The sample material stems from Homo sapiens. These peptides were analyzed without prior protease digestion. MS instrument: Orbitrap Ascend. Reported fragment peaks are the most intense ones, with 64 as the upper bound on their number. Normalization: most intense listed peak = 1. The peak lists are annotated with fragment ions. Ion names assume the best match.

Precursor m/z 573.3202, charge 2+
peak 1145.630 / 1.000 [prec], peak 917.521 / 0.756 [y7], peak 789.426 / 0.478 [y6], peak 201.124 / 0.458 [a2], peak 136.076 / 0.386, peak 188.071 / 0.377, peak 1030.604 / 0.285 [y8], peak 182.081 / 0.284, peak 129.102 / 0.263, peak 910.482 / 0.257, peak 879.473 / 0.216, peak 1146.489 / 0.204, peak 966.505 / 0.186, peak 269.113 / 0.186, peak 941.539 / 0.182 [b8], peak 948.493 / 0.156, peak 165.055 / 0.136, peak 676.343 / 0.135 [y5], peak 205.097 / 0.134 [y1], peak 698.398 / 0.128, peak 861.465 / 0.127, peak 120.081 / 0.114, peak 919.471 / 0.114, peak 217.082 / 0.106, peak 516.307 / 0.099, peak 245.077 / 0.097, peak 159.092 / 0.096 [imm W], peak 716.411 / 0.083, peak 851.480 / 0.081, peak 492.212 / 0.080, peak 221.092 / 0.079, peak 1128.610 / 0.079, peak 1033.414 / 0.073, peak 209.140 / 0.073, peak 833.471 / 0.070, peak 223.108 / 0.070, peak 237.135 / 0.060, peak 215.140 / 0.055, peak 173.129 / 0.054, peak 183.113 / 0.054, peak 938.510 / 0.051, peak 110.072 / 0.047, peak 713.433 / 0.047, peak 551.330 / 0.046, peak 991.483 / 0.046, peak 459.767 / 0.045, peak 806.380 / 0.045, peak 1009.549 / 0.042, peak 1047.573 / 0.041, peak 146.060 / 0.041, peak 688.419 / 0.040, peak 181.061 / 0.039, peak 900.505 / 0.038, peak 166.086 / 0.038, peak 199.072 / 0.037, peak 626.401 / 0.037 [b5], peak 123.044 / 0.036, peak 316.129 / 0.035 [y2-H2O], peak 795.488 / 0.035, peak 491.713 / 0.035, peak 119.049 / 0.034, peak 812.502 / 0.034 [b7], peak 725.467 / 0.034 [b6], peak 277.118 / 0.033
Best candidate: DIKLRVSEW (confidence 99%)
Modified residues: none
Elemental formula: C52H84N14O15
Calculated monoisotopic mass: 1144.6241 Da
Mass error: +1.6 ppm
Intensity explained: 42%
Bonds covered: 8 of 8
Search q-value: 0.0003
Protein: Ubiquitin carboxyl-terminal hydrolase 13 (USP13, Q92995)
Location: 309-317
Species: Homo sapiens
Observed mass: 1144.626 Da
Residues the ladder does not order: none
Probably mixed in: EVIRAFYSY (2+), giving y1 182.081, y2 269.113, b6 716.411, y6 806.380, b7 879.473, y7 919.471, b8 966.505